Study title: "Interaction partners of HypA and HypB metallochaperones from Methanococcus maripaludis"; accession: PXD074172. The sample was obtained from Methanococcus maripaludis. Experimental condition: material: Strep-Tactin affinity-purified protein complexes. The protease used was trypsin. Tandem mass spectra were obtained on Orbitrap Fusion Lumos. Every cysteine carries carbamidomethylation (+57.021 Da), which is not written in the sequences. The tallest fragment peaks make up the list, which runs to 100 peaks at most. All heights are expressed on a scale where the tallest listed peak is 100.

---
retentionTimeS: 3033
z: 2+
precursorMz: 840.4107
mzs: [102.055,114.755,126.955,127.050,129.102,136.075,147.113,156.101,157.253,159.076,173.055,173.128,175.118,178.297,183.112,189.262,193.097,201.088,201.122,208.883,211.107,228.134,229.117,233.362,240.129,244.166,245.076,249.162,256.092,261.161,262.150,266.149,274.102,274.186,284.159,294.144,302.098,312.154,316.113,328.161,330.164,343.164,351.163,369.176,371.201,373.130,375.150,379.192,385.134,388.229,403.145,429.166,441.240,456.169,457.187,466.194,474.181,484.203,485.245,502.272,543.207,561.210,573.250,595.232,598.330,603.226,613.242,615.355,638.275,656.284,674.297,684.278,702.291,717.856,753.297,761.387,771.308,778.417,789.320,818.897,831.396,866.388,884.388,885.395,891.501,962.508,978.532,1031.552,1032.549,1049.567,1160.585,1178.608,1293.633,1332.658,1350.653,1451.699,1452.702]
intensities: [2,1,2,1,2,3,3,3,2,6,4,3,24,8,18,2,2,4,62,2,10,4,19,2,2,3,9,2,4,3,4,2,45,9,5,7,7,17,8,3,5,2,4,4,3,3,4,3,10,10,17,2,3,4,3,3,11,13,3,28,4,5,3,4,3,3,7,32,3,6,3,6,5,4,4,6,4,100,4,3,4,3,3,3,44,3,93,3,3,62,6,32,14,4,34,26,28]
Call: EVTGDEASIYLNNVR
ID confidence: secure, 99%
Alternatives: none in contention
Modifications: none
Precursor mass error: -5.6 ppm
Bonds covered: 13 of 14
Neutral mass: 1678.807 Da
Residues the ladder does not order: E1-V2
Labelled peaks: y1+ +R = 175.118, y2+ +V = 274.186, y3+ +N = 388.229, y4+ +N = 502.272, y5+ +L = 615.355, y6+ +Y = 778.417, y7+ +I = 891.501, y8+ +S = 978.532, y9+ +A = 1049.567, y10+ +E = 1178.608, y11+ +D = 1293.633, y12+ +G = 1350.653, y13+ +T = 1451.699, b2+ +EV = 229.117, b3+ +T = 330.164, b7+ = 702.291, b8+ +S = 789.320, y3-NH3+ = 371.201, y4-NH3+ = 485.245, y5-NH3+ = 598.330, y6-NH3+ = 761.387, y9-H2O+ = 1031.552, y9-NH3+ = 1032.549, y12-H2O+ = 1332.658, b2-H2O+ = 211.107, b3-H2O+ = 312.154, b4-H2O+ = 369.176, b5-H2O+ = 484.203, b6-H2O+ = 613.242, b7-H2O+ = 684.278, b8-H2O+ = 771.308, b9-H2O+ = 884.388, a1+ = 102.055, a2+ = 201.122, a7+ = 674.297, int. TG = 159.076, int. GD = 173.055, int. LN = 228.134, int. DE = 245.076, int. TGD-H2O = 256.092, int. TGD = 274.102, int. GDE = 302.098, int. DEA = 316.113, int. NNV = 328.161, int. GDEA = 373.130, int. TGDE = 403.145, int. LNNV = 441.240, Y immonium = 136.075, b9-H2O+ iso1 = 885.395, y13+ iso1 = 1452.702